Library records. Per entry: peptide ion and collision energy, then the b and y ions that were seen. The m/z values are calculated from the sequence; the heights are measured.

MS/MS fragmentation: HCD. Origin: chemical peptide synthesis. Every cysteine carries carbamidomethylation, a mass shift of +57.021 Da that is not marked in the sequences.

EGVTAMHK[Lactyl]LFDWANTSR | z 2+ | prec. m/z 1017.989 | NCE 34
m=175.119;h=24 "y_1"
m=187.071;h=18 "b_2"
m=262.151;h=9 "y_2"
m=286.140;h=6 "b_3"
m=363.199;h=10 "y_3"
m=387.187;h=6 "b_4"
m=458.225;h=15 "b_5"
m=477.242;h=12 "y_4"
m=548.279;h=19 "y_5"
m=723.860;h=32 "y_11^2+"
m=726.324;h=18 "b_7"
m=734.358;h=100 "y_6"
m=789.380;h=4 "y_12^2+"
m=824.899;h=4 "y_13^2+"
m=849.385;h=23 "y_7"
m=875.422;h=6 "y_14^2+"
m=926.440;h=20 "b_8"
m=996.453;h=55 "y_8"
m=1039.524;h=7 "b_9"
m=1109.537;h=86 "y_9"
m=1301.620;h=11 "b_11"
m=1309.654;h=73 "y_10"
m=1446.712;h=55 "y_11"
m=1577.753;h=17 "y_12"
m=1648.790;h=10 "y_13"

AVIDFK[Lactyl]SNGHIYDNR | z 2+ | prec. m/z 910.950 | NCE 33
m=171.113;h=39 "b_2"
m=175.119;h=19 "y_1"
m=284.197;h=5 "b_3"
m=289.162;h=100 "y_2"
m=399.224;h=15 "b_4"
m=404.189;h=12 "y_3"
m=417.224;h=9 "b_7^2+"
m=538.249;h=3 "y_9^2+"
m=546.292;h=5 "b_5"
m=567.252;h=34 "y_4"
m=638.307;h=6 "y_10^2+"
m=680.336;h=18 "y_5"
m=711.842;h=9 "y_11^2+"
m=769.355;h=6 "y_12^2+"
m=817.395;h=19 "y_6"
m=825.897;h=11 "y_13^2+"
m=874.417;h=18 "y_7"
m=875.431;h=10 "y_14^2+"
m=988.460;h=25 "y_8"
m=1075.492;h=77 "y_9"
m=1141.564;h=11 "b_10"
m=1254.648;h=8 "b_11"
m=1275.608;h=29 "y_10"
m=1422.676;h=17 "y_11"
m=1532.738;h=4 "b_13"
m=1537.703;h=21 "y_12"

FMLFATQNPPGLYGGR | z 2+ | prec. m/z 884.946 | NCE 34
m=175.119;h=34 "y_1"
m=279.116;h=35 "b_2"
m=289.162;h=6 "y_3"
m=392.200;h=16 "b_3"
m=408.722;h=5 "y_8^2+"
m=452.225;h=5 "y_4"
m=539.269;h=4 "b_4"
m=622.331;h=5 "y_6"
m=719.383;h=11 "y_7"
m=816.436;h=100 "y_8"
m=930.479;h=33 "y_9"
m=1058.538;h=17 "y_10"
m=1159.585;h=18 "y_11"
m=1230.623;h=26 "y_12"
m=1377.691;h=14 "y_13"
m=1490.775;h=6 "y_14"

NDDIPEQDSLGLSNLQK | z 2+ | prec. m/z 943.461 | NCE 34
m=147.113;h=9 "y_1"
m=230.077;h=87 "b_2"
m=275.171;h=5 "y_2"
m=345.104;h=100 "b_3"
m=388.255;h=4 "y_3"
m=458.188;h=6 "b_4"
m=589.330;h=15 "y_5"
m=702.414;h=4 "y_6"
m=714.870;h=9 "y_13^2+"
m=759.436;h=28 "y_7"
m=771.412;h=5 "y_14^2+"
m=872.520;h=5 "y_8"
m=959.552;h=15 "y_9"
m=1074.579;h=14 "y_10"
m=1202.638;h=8 "y_11"
m=1428.733;h=64 "y_13"
m=1541.817;h=5 "y_14"

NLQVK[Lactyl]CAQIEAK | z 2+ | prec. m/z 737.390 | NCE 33
m=147.113;h=18 "y_1"
m=218.150;h=42 "y_2"
m=228.134;h=59 "b_2"
m=330.190;h=3 "y_6^2+"
m=347.193;h=30 "y_3"
m=356.193;h=100 "b_3"
m=455.261;h=15 "b_4"
m=460.277;h=34 "y_4"
m=588.335;h=21 "y_5"
m=623.827;h=1 "y_10^2+"
m=655.377;h=4 "b_5"
m=659.372;h=41 "y_6"
m=819.403;h=1 "y_7"

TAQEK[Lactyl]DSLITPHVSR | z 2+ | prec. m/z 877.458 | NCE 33
m=173.092;h=11 "b_2"
m=175.119;h=19 "y_1"
m=262.151;h=23 "y_2"
m=301.151;h=13 "b_3"
m=361.219;h=11 "y_3"
m=430.193;h=14 "b_4"
m=498.278;h=5 "y_4"
m=595.331;h=100 "y_5"
m=630.309;h=5 "b_5"
m=696.379;h=67 "y_6"
m=745.336;h=7 "b_6"
m=809.463;h=46 "y_7"
m=832.368;h=4 "b_7"
m=922.547;h=24 "y_8"
m=945.452;h=6 "b_8"
m=1009.579;h=50 "y_9"
m=1124.606;h=62 "y_10"
m=1324.722;h=39 "y_11"
m=1453.765;h=27 "y_12"